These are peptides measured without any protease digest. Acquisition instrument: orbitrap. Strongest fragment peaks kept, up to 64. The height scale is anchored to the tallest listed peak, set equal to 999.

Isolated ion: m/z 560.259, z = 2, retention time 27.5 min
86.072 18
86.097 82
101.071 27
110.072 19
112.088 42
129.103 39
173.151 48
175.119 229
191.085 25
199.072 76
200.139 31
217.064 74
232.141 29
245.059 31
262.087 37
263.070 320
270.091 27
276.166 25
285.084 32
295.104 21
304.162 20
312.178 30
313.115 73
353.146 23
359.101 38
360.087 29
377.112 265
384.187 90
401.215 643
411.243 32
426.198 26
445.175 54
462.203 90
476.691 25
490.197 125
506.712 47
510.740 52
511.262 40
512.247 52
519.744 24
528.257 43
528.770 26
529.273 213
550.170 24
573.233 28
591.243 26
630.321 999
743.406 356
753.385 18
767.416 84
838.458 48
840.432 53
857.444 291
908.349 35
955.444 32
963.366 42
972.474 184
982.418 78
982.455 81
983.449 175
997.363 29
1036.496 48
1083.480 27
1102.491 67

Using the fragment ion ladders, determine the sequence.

Since the precursor at m/z 560.259 has charge 2+, its neutral mass is 1118.503 Da.

Stepping through the y ions from the C-terminus, beginning from water plus a proton (19.018):
y1 175.119: +156.101 = R
y2 304.162: +129.043 = E
y3 401.215: +97.053 = P
y4 529.273: +128.058 = Q
y5 630.321: +101.048 = T
y6 743.406: +113.085 = L/I
y7 857.444: +114.038 = N
y8 972.474: +115.030 = D
End of the y ladder to MH+: 147.04 = M(+15.99)

b ions, from the N-terminus, starting at a proton (1.007):
b2 263.070: +262.063 = perhaps D + M(+15.99), or M + M (order unknown)
b3 377.112: +114.042 = N
b4 490.197: +113.085 = L/I
b5 591.243: +101.046 = T

For the matched peptide, M(ox)DNITQPER, the calculated mass is 1118.503 Da. Note that the steps do not separate L from I.

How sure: 0.99
Fragment annotation:
* 175.119 = y1
* 304.162 = y2
* 401.215 = y3
* 529.273 = y4
* 630.321 = y5
* 743.406 = y6
* 857.444 = y7
* 972.474 = y8
* 263.070 = b2
* 377.112 = b3
* 490.197 = b4
* 591.243 = b5
* 384.187 = y3-NH3
* 511.262 = y4-H2O
* 512.247 = y4-NH3
* 955.444 = y8-NH3
* 199.072 = b2-CH4SO
* 245.059 = b2-H2O
* 313.115 = b3-CH4SO
* 359.101 = b3-H2O
* 360.087 = b3-NH3
* 426.198 = b4-CH4SO
* 573.233 = b5-H2O
* 462.203 = a4
* 528.257 = precursor-CH4SO(2+)
* 86.097 = immonium L/I
* 101.071 = immonium Q
* 112.088 = immonium R-NH3